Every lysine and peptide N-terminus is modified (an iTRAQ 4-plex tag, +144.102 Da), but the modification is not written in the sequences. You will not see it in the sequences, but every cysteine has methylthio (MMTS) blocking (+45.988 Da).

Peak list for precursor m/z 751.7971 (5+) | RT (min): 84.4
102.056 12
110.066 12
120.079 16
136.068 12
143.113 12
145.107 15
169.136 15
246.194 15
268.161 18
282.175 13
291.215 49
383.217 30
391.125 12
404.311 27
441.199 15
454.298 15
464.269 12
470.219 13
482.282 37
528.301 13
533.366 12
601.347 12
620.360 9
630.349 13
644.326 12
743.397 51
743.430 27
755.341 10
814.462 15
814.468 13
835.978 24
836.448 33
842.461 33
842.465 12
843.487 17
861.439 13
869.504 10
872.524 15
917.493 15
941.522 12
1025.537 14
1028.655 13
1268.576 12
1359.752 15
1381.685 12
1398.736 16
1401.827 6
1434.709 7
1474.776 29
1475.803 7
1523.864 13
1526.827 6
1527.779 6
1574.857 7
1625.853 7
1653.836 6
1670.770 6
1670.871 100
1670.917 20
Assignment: HTVFGGVVGGLATLAAM(ox)ENVPVDESDRPLEEIK (confidence 90%)
Mods: oxidation on M17 | Error: +0.0 ppm | Bond coverage: 9 of 32 | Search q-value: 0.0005 | Neutral mass: 3753.949 Da | Stretches of unproven order: H1-T2, F4-G6, G9-A12, T13-V20, P21-R27, P28-I32
Fragment ions:
imm(E) 102.06
imm(F) 120.08
y1 291.22
b2 383.22
int. PVDE 441.20
a3 454.30
b3-H2O 464.27
b3 482.28
b12++ 620.36
b6 743.40
a7 814.47
b7 842.47
y6 872.52
b8 941.52
y25-H2O++ 1398.74
y13-NH3 1653.84
y13 1670.87

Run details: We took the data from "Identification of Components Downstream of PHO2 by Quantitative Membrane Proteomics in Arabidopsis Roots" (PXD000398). Species: Arabidopsis thaliana. Sample details: material: root; fraction: SCX fraction 48. enzyme=trypsin. Measured on TripleTOF 5600.